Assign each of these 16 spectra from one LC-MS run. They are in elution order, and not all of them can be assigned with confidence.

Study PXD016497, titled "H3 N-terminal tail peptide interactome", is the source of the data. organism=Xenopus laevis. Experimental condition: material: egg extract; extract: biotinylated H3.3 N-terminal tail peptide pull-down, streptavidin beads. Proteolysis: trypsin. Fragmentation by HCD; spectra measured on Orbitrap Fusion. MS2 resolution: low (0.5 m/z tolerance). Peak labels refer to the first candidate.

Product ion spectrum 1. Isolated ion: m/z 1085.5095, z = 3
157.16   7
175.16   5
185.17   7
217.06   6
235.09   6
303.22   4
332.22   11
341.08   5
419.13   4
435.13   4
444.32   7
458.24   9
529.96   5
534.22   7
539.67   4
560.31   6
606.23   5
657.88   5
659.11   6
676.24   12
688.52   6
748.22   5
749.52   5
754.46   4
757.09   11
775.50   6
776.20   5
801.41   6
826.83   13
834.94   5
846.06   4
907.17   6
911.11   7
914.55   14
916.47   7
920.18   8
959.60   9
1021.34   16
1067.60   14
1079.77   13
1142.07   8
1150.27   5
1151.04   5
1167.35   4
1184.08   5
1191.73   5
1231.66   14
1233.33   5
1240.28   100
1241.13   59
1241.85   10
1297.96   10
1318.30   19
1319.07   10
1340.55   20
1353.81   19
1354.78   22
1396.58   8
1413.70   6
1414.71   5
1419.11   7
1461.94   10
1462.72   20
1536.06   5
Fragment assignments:
  175.16 y1
  185.17 b2
  303.22 y3
  332.22 b3
  419.13 b4
  560.31 y5
  676.24 b7
  688.52 y6
  775.50 b8
  801.41 y7
  911.11 y16++
  1021.34 y18++ or b29-H2O+++
  1142.07 y20++
  1191.73 y21++
  1240.28 y22++
  1318.30 y24++
  1353.81 y25++
  1396.58 y12
  1461.94 y27++
Best candidate: AIM(ox)SEAGVPVIEGYHGDDQSDQHLKEQAGR as its M+1 isotope (confidence 85%); AIM(ox)SEAGVPVIEGYHGDDQSDQ(deam)HLKEQAGR (confidence 5%)
The 1 Da shift has two readings: isotope or deamidation.

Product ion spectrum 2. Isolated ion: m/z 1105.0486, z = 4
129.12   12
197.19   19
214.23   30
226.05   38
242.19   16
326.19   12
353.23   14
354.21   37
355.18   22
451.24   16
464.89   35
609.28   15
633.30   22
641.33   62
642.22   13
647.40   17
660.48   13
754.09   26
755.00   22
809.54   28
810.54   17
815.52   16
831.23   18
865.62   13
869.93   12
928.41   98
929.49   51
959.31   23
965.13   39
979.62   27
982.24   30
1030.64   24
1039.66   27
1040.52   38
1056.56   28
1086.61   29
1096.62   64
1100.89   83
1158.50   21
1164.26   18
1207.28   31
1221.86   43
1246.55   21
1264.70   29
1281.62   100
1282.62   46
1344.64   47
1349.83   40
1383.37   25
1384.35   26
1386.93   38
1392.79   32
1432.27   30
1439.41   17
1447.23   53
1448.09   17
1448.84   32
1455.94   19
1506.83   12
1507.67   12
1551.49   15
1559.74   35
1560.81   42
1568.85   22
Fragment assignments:
  214.23 a2
  242.19 b2
  353.23 b3-NH3
  464.89 y8++
  609.28 b5-H2O
  641.33 y11++
  647.40 y5
  754.09 y13++
  831.23 y7
  928.41 y8
  929.49 y8 isotope
  1056.56 y9
  1264.70 y11-NH3
  1281.62 y11
  1282.62 y11 isotope
  1349.83 y34+++
  1455.94 b24++
  1506.83 y13
  1507.67 y13 isotope
Best candidate: QLQQEQAYLMSLQHDHRPQQPPQQPQPQQPALSQQER as its M+1 isotope (confidence 80%)

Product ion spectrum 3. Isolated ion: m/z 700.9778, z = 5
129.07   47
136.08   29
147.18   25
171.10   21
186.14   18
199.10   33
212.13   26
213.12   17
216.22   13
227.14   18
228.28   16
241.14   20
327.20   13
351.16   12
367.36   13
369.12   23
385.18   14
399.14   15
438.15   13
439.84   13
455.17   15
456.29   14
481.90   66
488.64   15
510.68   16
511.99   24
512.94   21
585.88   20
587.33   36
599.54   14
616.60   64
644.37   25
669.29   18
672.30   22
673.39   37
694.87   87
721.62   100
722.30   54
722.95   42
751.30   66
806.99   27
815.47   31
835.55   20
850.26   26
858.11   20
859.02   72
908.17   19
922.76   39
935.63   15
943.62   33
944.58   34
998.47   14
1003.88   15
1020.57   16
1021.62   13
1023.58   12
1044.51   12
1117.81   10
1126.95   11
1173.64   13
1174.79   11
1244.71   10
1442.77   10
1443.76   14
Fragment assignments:
  129.07 y1-H2O or b2++
  147.18 y1
  455.17 b4
  587.33 y5
  616.60 b11++
  673.39 y12++
  722.30 y13++
  908.17 y17++
  943.62 y8
  1020.57 b9
  1021.62 b9 isotope
  1044.51 y9
  1117.81 b10
  1173.64 y10
  1174.79 y10 isotope
  1244.71 y11
  1442.77 y13
Best candidate: KKPTPIQLNPNPEGTAVN(deam)GTPTAETNLEALQKK (confidence 70%); KKPTPIQLNPN(deam)PEGTAVNGTPTAETNLEALQKK (confidence 15%)

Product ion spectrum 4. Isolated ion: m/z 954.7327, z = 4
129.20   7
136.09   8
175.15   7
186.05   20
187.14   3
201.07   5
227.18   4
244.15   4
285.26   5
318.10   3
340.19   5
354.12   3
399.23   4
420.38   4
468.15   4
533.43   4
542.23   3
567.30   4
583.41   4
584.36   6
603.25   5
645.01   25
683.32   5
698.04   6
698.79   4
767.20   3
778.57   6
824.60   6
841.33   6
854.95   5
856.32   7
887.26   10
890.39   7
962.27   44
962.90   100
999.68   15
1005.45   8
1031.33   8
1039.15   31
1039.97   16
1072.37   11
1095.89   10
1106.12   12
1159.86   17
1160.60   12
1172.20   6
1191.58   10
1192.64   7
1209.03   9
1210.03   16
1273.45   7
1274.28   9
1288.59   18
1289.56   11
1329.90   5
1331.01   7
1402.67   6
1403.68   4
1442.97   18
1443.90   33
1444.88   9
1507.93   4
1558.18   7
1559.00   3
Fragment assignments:
  175.15 y1
  186.05 b2
  244.15 y4++
  285.26 b3
  354.12 b4-H2O
  420.38 y7++
  533.43 y9++
  567.30 y5-NH3
  683.32 b7-H2O
  698.04 y12++
  887.26 y23+++
  962.27 y25+++
  1005.45 y26+++
  1031.33 y18++
  1039.15 y27+++
  1095.89 y19++
  1159.86 y20++
  1209.03 y21++
  1273.45 y22++
  1329.90 y23++
  1442.97 y25++
Best candidate: ANVSETVTEPELQVQESHEIAETEVPEVRPSKPR as its M+1 isotope (confidence 95%)

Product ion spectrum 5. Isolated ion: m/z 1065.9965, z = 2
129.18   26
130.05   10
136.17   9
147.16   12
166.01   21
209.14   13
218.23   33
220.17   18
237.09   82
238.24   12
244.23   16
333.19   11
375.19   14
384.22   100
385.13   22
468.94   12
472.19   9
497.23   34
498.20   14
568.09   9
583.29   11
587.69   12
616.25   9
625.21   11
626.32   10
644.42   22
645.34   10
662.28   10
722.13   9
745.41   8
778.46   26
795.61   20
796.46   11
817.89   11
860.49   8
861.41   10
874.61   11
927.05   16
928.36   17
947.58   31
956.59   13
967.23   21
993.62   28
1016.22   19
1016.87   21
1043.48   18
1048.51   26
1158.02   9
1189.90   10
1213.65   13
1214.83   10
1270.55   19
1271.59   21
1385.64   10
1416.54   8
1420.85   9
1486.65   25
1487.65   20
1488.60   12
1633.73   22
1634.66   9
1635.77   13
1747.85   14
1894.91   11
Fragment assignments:
  129.18 y1-H2O
  136.17 Y immonium
  147.16 y1
  209.14 a2
  218.23 y2
  237.09 b2
  333.19 y3
  384.22 b3
  385.13 b3 isotope
  497.23 b4
  498.20 b4 isotope
  625.21 y5
  644.42 b5
  645.34 b5 isotope
  745.41 b6
  860.49 b7
  947.58 y16++
  1016.22 y17++
  1213.65 y10
  1214.83 y10 isotope
  1270.55 y11
  1385.64 y12
  1486.65 y13
  1487.65 y13 isotope
  1633.73 y14
  1634.66 y14 isotope
  1894.91 b16-H2O
Best candidate: VHFLFTDGKEMAEEYDAK as its M+1 isotope (confidence 99%)

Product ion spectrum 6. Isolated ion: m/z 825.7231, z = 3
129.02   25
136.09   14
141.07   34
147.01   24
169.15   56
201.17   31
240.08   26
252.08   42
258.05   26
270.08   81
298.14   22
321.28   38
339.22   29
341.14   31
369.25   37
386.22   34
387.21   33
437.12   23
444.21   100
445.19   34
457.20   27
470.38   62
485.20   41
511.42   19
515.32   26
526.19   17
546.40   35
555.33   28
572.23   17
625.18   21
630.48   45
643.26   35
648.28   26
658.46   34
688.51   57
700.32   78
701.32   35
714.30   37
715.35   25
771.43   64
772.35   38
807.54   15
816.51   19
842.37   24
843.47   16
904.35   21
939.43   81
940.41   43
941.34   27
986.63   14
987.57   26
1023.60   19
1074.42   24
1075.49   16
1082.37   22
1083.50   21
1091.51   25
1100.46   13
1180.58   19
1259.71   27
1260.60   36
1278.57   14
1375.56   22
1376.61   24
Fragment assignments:
  129.02 y1-H2O
  147.01 y1
  201.17 b2
  258.05 y2-H2O or y5++
  270.08 b3-H2O
  386.22 y9++
  444.21 y4
  445.19 y4 isotope
  470.38 y11++
  515.32 y5
  555.33 y13-H3PO4++
  643.26 y7
  688.51 y15++
  700.32 y8
  771.43 y9
  842.37 y10
  843.47 y10 isotope
  939.43 y11
  940.41 y11 isotope
  987.57 y23-H2O++
  1091.51 b26-H2O++
  1100.46 b13 or b26++
  1180.58 y14-H3PO4
  1278.57 y14
  1375.56 y15
Best candidate: LSSVPCGGAVSAAPAST(ph)PAAGGAAPAEK (confidence 80%); LSSVPCGGAVSAAPAS(ph)TPAAGGAAPAEK (confidence 20%)
Positional isomers that this scan does not fully resolve.

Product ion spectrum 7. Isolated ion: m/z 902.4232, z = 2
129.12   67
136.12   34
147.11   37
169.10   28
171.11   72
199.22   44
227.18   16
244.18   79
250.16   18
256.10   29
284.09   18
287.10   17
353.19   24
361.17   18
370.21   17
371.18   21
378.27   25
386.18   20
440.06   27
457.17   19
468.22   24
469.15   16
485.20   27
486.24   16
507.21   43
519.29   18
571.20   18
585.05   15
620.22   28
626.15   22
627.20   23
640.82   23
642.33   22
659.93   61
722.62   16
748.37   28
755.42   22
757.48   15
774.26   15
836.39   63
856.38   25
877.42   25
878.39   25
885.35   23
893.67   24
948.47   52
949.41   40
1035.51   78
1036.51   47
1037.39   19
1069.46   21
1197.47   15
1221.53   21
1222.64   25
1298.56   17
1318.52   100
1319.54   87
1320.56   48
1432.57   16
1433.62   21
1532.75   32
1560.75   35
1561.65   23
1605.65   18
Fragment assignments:
  129.12 y1-H2O
  147.11 y1
  171.11 a2
  199.22 b2
  250.16 y2
  256.10 b3
  353.19 b4-H2O
  361.17 y3-NH3
  371.18 b4
  378.27 y3
  457.17 a5
  468.22 b5-NH3
  485.20 b5
  507.21 y4
  620.22 y5
  659.93 y11++
  748.37 y6
  774.26 y13++
  877.42 y7
  948.47 y8
  949.41 y8 isotope
  1035.51 y9
  1036.51 y9 isotope
  1221.53 y10
  1318.52 y11
  1319.54 y11 isotope
  1432.57 y12
Best candidate: VVGDNPWSAEQLEQCK as its M+1 isotope (confidence 95%)

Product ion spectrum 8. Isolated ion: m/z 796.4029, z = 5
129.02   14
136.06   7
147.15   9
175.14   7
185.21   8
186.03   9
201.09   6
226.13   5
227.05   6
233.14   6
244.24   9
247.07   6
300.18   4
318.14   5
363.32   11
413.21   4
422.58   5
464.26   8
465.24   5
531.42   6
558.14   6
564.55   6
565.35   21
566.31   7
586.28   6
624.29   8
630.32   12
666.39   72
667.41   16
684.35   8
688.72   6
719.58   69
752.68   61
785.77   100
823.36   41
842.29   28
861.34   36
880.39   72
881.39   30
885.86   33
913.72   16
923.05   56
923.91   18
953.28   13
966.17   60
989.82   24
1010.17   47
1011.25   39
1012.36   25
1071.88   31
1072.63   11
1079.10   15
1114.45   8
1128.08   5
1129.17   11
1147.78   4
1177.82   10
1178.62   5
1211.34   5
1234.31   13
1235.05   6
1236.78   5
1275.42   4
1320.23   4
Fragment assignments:
  136.06 Y immonium
  175.14 y1
  318.14 b5++
  363.32 y3
  464.26 y4
  565.35 y5
  566.31 y5 isotope
  630.32 b11++
  666.39 y6
  667.41 y6 isotope
  719.58 b19+++
  752.68 b20+++
  785.77 b21+++
  823.36 b22+++
  842.29 b23+++
  861.34 b24+++
  880.39 y8
  881.39 y8 isotope
  923.05 b26+++
  966.17 b27+++
  989.82 b28+++
  1010.17 b18++
  1071.88 b30+++
  1128.08 b20++
  1177.82 b21++
  1234.31 b22++
Best candidate: TFRTERPVNSAAISPIYDHVVLGGGQEAMDVTTTSTR as its M+1 isotope (confidence 85%)

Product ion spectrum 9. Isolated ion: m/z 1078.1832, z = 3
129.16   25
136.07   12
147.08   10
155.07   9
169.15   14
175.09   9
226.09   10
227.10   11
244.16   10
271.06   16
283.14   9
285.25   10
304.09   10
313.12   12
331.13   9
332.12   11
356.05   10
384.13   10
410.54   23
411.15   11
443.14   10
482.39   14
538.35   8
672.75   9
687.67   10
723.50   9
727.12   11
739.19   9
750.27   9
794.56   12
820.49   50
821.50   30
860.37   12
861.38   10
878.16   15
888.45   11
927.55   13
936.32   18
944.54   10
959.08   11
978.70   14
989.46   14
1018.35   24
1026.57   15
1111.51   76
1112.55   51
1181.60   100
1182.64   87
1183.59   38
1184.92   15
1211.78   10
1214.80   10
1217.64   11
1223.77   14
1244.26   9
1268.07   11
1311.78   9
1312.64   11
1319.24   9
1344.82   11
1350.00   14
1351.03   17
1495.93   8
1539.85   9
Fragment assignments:
  136.07 Y immonium
  147.08 a2
  175.09 y1 or b2
  304.09 b3
  723.50 y6
  794.56 b14-H2O++
  820.49 y7
  821.50 y7 isotope
  860.37 b15++
  944.54 b17++ or y24+++
  1181.60 y10
  1182.64 y10 isotope
  1217.64 b11
  1344.82 y11
Best candidate: SSEPVREDTSEMQENPAYPTYPPQPILR as its M+1 isotope (confidence 90%)

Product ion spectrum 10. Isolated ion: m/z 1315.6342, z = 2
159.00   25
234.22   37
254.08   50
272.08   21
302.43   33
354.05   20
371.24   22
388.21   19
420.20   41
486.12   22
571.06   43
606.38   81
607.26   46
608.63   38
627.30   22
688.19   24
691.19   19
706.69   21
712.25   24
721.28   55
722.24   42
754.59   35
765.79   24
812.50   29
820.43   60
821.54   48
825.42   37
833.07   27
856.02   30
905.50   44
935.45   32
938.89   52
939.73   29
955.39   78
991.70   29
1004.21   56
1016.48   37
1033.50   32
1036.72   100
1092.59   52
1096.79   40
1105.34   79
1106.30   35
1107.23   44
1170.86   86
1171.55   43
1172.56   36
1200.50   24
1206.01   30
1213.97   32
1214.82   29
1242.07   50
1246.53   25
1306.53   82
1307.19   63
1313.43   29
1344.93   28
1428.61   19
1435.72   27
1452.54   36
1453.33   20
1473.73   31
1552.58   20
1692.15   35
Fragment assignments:
  159.00 W immonium
  234.22 y2
  272.08 b3-H2O
  420.20 y3
  606.38 y4
  688.19 b7
  721.28 y5
  820.43 y6
  825.42 b8
  856.02 b15++
  905.50 b16++
  1170.86 y19++
  1242.07 b21++
  1435.72 b13-NH3
Best candidate: MASPTTVHLQEKEEEVVDWWSK as its M+1 isotope (confidence 99%)

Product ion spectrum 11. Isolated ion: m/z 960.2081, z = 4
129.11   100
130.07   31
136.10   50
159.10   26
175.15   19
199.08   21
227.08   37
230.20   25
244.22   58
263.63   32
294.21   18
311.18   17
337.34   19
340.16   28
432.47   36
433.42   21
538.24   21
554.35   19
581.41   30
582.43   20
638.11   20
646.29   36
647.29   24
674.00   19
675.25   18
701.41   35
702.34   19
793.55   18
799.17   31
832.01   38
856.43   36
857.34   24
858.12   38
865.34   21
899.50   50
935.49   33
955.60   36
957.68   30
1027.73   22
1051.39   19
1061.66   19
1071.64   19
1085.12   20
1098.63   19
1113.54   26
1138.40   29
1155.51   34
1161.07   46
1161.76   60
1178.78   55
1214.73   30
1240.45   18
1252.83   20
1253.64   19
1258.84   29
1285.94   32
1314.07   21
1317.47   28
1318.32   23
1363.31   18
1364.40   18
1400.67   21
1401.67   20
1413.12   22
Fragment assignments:
  136.10 Y immonium
  159.10 W immonium
  175.15 y1
  244.22 b3
  538.24 y4
  832.01 y20+++
  858.12 y13++
  957.68 y15++
  1071.64 y17++
  1113.54 b11
  1138.40 y9
  1155.51 b21++
  1178.78 y19++
  1214.73 b12
  1363.31 y22++
  1400.67 y11
  1401.67 y11 isotope
  1413.12 y23++
Best candidate: SGVLGEKDN(deam)LVTMHDVLDAQWQFDNNKDESYLR (confidence 70%); SGVLGEKDNLVTMHDVLDAQWQFDNNKDESYLR as its M+1 isotope (confidence 10%)
The 1 Da shift has two readings: isotope or deamidation.

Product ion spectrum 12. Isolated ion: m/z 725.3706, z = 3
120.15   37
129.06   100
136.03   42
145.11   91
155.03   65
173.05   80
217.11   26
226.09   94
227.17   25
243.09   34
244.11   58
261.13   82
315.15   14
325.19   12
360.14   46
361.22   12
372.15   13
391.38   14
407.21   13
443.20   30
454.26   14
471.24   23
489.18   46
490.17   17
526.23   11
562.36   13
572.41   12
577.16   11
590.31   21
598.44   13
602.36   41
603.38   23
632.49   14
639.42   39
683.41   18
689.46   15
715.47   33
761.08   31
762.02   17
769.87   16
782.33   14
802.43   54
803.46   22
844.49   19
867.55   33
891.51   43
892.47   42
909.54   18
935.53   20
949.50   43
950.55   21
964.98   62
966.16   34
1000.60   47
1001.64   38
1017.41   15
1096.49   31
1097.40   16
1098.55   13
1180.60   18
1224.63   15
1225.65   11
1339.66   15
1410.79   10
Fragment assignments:
  120.15 F immonium
  129.06 y1-H2O
  145.11 a2
  155.03 b2-H2O
  173.05 b2
  226.09 b3-H2O
  243.09 y2-H2O
  244.11 b3
  261.13 y2
  360.14 y3
  361.22 y3 isotope
  471.24 y4-H2O or y12+++
  489.18 y4
  490.17 y4 isotope
  602.36 y5
  715.47 y6
  769.87 y13++
  802.43 y7
  803.46 y7 isotope
  891.51 y15++
  949.50 y8
  950.55 y8 isotope
  964.98 y16++
  1000.60 y17++
  1096.49 y9
  1097.40 y9 isotope
  1224.63 y10
  1225.65 y10 isotope
  1339.66 y11
  1410.79 y12
Best candidate: ATAFNEQADKFFSIIEVNK as its M+2 isotope (confidence 99%)

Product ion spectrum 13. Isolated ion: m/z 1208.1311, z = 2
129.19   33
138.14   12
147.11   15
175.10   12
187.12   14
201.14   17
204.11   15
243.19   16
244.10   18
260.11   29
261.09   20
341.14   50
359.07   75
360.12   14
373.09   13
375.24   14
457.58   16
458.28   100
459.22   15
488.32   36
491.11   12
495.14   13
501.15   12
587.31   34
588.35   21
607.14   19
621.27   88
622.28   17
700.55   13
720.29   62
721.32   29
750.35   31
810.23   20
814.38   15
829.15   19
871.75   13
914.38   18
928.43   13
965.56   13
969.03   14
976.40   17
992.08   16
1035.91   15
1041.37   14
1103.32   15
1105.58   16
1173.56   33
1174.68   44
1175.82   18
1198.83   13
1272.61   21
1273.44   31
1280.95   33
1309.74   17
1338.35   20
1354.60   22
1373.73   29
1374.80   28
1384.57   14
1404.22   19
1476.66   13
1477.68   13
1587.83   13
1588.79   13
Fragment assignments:
  129.19 y1-H2O
  147.11 y1
  201.14 b2
  341.14 y3-H2O
  359.07 y3
  360.12 y3 isotope
  458.28 y4
  459.22 y4 isotope
  587.31 y5
  914.38 a9
  1041.37 b10
  1173.56 y10
  1198.83 prec-H2O++
  1272.61 y11
  1373.73 y12
  1374.80 y12 isotope
  1587.83 y14
  1588.79 y14 isotope
Best candidate: ISLEGPTEDVTVAQQQMEVLVK as its M+1 isotope (confidence 90%)

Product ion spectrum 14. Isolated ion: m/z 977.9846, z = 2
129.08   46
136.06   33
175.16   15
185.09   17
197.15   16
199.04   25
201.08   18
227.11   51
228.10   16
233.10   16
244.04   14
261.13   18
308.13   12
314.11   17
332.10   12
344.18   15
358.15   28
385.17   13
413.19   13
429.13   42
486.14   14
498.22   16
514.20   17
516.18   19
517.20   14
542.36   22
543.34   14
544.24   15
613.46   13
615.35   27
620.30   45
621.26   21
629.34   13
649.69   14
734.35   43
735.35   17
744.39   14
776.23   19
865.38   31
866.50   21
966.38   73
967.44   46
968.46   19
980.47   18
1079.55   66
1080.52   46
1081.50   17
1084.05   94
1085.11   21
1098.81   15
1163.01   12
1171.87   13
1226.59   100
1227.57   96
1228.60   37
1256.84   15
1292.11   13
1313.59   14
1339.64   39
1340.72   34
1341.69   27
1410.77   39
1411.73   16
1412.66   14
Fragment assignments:
  136.06 Y immonium
  175.16 y1
  385.17 a4
  413.19 b4
  516.18 a5
  544.24 b5
  615.35 b6
  620.30 y6
  621.26 y6 isotope
  734.35 y7
  735.35 y7 isotope
  865.38 y8
  866.50 y8 isotope
  966.38 y9
  967.44 y9 isotope
  1079.55 y10
  1080.52 y10 isotope
  1226.59 y11
  1227.57 y11 isotope
  1339.64 y12
  1340.72 y12 isotope
  1410.77 y13
  1411.73 y13 isotope
Best candidate: VSPEMAIFITMNPGYAGR as its M+1 isotope (confidence 99%)

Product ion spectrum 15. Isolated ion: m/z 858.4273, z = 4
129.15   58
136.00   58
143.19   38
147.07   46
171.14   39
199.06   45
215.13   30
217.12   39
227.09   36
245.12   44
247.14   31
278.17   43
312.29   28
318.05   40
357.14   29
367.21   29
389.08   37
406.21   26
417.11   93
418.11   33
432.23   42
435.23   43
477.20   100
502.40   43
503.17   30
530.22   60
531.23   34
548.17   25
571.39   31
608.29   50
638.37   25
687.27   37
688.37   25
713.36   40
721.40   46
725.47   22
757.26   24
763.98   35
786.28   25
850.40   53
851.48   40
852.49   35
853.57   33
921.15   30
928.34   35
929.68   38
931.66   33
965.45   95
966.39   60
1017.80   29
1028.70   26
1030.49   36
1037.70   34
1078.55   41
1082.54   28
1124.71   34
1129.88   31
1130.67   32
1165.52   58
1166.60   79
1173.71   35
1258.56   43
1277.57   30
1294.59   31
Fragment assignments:
  136.00 Y immonium
  143.19 a2
  147.07 y1
  171.14 b2
  278.17 y2
  406.21 y3
  435.23 b4
  477.20 y4
  548.17 b5
  608.29 y5
  721.40 y6
  850.40 y7
  965.45 y8
  966.39 y8 isotope
  1078.55 y9
  1165.52 y10
  1173.71 y21++
  1277.57 y23-NH3++ or y23-H2O++
Best candidate: VAYTIPITKPTSGFTVEDSEQSLDELMAQMK as its M+1 isotope (confidence 90%)

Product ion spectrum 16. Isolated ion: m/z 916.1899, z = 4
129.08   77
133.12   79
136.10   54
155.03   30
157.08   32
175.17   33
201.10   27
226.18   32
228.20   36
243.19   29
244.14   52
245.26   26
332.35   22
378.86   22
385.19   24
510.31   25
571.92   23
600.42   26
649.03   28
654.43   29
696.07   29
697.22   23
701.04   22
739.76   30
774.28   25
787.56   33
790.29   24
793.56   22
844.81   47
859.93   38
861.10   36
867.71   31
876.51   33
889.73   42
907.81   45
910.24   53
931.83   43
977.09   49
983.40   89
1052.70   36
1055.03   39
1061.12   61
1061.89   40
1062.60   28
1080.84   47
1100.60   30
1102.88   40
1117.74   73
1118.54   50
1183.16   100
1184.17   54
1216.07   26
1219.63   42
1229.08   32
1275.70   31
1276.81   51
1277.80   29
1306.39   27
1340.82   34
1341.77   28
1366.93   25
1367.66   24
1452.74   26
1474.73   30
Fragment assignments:
  129.08 a2
  157.08 b2
  175.17 y1
  228.20 b3
  385.19 a5
  649.03 b14++
  787.56 y14++
  983.40 b11
  1061.12 y19++
  1100.60 y10
  1117.74 y20++
  1183.16 y21++
  1275.70 y23++
  1474.73 y13
Best candidate: GVAANSTDPAVQNAMLECAEDVMDKAGNLIEEAKR as its M+1 isotope (confidence 90%)